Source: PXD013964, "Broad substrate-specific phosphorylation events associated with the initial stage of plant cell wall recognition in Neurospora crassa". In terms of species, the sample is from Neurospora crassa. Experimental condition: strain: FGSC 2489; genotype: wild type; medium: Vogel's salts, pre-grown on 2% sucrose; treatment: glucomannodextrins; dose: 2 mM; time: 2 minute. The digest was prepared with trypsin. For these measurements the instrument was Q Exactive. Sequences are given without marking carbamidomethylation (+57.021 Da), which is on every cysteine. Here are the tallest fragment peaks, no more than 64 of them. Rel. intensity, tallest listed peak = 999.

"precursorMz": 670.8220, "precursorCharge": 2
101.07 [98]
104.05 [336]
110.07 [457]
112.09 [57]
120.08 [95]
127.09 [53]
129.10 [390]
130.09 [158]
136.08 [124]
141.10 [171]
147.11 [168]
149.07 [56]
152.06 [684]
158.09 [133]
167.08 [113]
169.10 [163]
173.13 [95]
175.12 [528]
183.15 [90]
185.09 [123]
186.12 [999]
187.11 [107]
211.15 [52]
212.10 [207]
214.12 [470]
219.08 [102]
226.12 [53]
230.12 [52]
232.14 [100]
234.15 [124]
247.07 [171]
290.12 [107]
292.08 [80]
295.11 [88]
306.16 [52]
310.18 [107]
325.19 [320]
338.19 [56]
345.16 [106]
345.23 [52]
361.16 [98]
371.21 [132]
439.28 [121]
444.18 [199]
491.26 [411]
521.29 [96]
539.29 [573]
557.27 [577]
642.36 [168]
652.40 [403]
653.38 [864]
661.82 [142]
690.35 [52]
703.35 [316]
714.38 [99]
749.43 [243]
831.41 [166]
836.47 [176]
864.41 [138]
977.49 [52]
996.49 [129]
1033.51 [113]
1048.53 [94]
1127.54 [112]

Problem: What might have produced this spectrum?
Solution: NVMCSPLPAHSK
Reliability: very strong
Close rivals: none

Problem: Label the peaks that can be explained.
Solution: 104.05 -> imm M, 110.07 -> imm H, 129.10 -> y1-H2O, 130.09 -> y1-NH3, 147.11 -> y1, 186.12 -> a2, 214.12 -> b2, 234.15 -> y2, 306.16 -> internal-PAH, 345.16 -> b3, 371.21 -> y3, 521.29 -> y5-H2O, 539.29 -> y5, 661.82 -> parent-H2O++, 749.43 -> y7, 836.47 -> y8, 996.49 -> y9, 1127.54 -> y10

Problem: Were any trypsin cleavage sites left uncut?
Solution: None were missed.

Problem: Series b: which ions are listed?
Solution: b2 and b3.

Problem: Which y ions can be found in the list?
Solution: y1, y2, y3, y5, y7, y8, y9 and y10.

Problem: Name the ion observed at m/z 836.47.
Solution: The peak at m/z 836.47 belongs to y8, i.e. the last 8 residues (SPLPAHSK), charge 1+.